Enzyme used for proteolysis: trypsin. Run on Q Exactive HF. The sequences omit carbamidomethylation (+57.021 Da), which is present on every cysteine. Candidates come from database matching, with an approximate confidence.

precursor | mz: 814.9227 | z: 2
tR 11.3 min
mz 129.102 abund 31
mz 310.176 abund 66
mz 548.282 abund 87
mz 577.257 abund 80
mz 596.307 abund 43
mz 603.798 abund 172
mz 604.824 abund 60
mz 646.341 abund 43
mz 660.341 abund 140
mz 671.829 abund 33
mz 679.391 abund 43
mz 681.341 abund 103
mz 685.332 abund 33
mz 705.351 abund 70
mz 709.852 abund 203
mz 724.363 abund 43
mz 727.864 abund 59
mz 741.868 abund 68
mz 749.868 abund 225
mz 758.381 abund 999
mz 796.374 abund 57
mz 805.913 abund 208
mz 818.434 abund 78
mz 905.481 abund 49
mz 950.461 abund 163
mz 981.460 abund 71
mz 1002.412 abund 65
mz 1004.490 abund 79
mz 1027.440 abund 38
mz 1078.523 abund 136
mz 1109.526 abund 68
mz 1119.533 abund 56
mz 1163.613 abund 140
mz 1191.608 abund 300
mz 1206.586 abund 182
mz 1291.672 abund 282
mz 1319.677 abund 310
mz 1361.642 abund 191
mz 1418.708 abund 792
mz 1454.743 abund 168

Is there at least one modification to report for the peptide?
Nope.

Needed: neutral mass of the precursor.
1627.831 Da, where the mass equals 2 times (m/z − 1.00728).

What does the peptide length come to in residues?
It has 15 residues.

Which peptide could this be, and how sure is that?
LPGPASRPEGTQQYK [very strong, 99%]

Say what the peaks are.
310.176 [y2], 724.363 [y6], 950.461 [y8], 681.341 [y12(2+)], 1418.708 [y13], 709.852 [y13(2+)], 758.381 [y14(2+)], 679.391 [b7], 905.481 [b9], 1191.608 [b12], 596.307 [b12(2+)], 1319.677 [b13], 660.341 [b13(2+)], 741.868 [b14(2+)], 129.102 [y1-H2O], 548.282 [y4-H2O], 749.868 [y14-NH3(2+)], 1163.613 [a12], 1291.672 [a13], 805.913 [precursor-H2O(2+)]

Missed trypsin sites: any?
There are none.